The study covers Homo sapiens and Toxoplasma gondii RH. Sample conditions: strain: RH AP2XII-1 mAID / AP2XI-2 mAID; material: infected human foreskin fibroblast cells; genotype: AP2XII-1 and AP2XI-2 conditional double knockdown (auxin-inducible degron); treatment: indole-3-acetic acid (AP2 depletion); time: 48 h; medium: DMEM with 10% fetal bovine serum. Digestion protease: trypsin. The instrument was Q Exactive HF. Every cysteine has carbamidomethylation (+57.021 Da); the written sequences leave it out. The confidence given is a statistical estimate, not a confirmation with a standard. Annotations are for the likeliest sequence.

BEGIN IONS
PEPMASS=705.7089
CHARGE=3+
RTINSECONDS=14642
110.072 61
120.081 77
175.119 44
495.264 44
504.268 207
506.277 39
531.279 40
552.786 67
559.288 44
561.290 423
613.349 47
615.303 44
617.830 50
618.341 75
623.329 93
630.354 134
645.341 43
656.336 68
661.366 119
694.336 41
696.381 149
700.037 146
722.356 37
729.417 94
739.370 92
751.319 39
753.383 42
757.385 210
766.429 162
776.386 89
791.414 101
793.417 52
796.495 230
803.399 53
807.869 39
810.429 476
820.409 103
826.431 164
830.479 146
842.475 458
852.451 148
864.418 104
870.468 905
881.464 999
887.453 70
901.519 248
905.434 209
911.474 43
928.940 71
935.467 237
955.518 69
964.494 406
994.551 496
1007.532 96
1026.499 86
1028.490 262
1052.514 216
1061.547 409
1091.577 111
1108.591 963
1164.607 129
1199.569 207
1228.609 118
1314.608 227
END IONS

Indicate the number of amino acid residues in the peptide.
Length: 17 residues.

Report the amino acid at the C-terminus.
Arginine, written R.

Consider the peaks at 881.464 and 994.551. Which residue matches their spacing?
Here the gap is 113.087, a match for leucine or isoleucine (L/I) with its residue mass of 113.084.

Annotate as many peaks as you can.
  175.12 y1+ +R
  696.38 y5+
  810.43 y6+ +N
  881.46 y7+ +A
  994.55 y8+ +L
  1108.59 y9+ +N
  623.33 y10++ +H
  656.34 b5+
  757.39 b6+ +T
  870.47 b7+ +L
  1007.53 b8+ +H
  504.27 b8++
  561.29 b9++ +N
  617.83 b10++ +L
  739.37 b6-H2O+
  852.45 b7-H2O+
  495.26 b8-H2O++
  842.48 a7+
  700.04 prec-NH3+++
  110.07 imm. H
  120.08 imm. F

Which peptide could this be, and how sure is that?
QRIEETLHNLANFVQFR - firm
Likely co-fragmented peptide: LKQQYFFVCATVQDVLR, 3+, precursor 705.71. Ions: y5+ 630.35, b5+ 661.37, y7+ 830.48, y9+ 1061.55